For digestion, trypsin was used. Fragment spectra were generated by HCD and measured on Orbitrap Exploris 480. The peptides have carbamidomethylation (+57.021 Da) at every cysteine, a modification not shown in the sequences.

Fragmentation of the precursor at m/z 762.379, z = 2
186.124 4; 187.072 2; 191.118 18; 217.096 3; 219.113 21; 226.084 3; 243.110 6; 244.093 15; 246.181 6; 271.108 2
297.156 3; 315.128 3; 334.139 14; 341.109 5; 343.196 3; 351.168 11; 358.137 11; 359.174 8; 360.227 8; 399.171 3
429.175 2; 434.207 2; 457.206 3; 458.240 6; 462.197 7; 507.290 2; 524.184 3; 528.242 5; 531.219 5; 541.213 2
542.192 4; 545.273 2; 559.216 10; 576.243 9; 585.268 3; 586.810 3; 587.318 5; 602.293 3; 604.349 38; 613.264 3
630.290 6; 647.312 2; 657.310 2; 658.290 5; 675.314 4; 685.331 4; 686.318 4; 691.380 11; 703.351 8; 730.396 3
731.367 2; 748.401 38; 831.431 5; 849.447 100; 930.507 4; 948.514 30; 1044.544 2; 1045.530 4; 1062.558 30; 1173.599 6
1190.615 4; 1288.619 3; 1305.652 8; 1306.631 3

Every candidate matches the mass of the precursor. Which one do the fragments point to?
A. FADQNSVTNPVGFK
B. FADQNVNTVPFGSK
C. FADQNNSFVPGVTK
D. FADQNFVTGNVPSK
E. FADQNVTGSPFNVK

E. Matched b and y ions: 8 for A, 10 for B, 8 for C, 8 for D and 16 for E.

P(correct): 99%
Matched peaks:
246.18 → y2
360.23 → y3
507.29 → y4
604.35 → y5
691.38 → y6
748.40 → y7
849.45 → y8
948.51 → y9
1062.56 → y10
1190.62 → y11
1305.65 → y12
219.11 → b2
334.14 → b3
462.20 → b4
576.24 → b5
675.31 → b6
343.20 → y3-NH3
587.32 → y5-NH3
730.40 → y7-H2O
731.37 → y7-NH3
831.43 → y8-H2O
930.51 → y9-H2O
1044.54 → y10-H2O
1045.53 → y10-NH3
1173.60 → y11-NH3
586.81 → y11-H2O 2+
1288.62 → y12-NH3
559.22 → b5-NH3
657.31 → b6-H2O
658.29 → b6-NH3
191.12 → a2
434.21 → a4
647.31 → a6
187.07 → int. AD
243.11 → int. QN
244.09 → int. DQ
315.13 → int. ADQ
358.14 → int. DQN
359.17 → int. PFN
429.18 → int. ADQN
457.21 → int. DQNV
458.24 → int. PFNV